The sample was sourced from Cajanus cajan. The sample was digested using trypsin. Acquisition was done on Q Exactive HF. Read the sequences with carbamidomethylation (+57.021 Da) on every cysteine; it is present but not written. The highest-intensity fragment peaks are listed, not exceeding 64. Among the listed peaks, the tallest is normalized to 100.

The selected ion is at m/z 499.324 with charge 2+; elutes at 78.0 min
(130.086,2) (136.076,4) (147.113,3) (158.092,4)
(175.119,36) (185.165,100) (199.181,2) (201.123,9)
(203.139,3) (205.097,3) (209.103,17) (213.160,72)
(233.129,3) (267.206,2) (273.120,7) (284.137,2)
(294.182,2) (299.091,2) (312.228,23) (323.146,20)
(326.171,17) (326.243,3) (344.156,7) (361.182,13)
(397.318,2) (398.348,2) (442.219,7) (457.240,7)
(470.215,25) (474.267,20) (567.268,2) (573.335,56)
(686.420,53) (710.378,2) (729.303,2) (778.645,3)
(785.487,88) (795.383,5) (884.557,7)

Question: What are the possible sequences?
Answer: LVVIVLADR
Reliability: 99%
Alternatives: none close

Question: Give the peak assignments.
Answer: 185.165: a2; 785.487: y7; 213.160: b2; 573.335: y5; 686.420: y6; 175.119: y1; 312.228: b3; 474.267: y4; 361.182: y3; 884.557: y8; 344.156: y3-NH3; 457.240: y4-NH3; 273.120: y2-NH3; 158.092: y1-NH3; 326.243: int. IVL

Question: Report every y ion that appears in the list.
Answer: y1, y3, y4, y5, y6, y7 and y8.